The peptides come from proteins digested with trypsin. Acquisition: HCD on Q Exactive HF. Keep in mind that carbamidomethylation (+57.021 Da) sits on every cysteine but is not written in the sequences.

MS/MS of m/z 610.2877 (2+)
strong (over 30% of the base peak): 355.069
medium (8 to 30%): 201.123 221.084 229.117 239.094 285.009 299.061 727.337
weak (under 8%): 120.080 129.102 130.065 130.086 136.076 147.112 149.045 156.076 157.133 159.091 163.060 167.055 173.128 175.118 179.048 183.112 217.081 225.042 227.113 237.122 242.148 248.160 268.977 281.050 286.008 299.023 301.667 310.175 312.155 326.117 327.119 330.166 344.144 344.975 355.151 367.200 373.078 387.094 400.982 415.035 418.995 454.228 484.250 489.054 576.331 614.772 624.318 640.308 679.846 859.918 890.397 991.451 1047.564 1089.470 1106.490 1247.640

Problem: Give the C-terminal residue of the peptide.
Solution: K = lysine.

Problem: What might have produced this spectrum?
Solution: LDTYSWSGYK, 99%

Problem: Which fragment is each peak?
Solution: y1-H2O at 129.10, y1-NH3 at 130.09, imm Y at 136.08, y1 at 147.11, imm W at 159.09, a2 at 201.12, b2 at 229.12, y2 at 310.18, b3-H2O at 312.16, b3 at 330.17, y3 at 367.20, y4 at 454.23, y5 at 640.31, y6 at 727.34, y7 at 890.40, y8 at 991.45, y9 at 1106.49

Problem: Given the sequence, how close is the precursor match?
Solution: The calculated value is m/z 610.2851, and the resulting error is +4.2 ppm.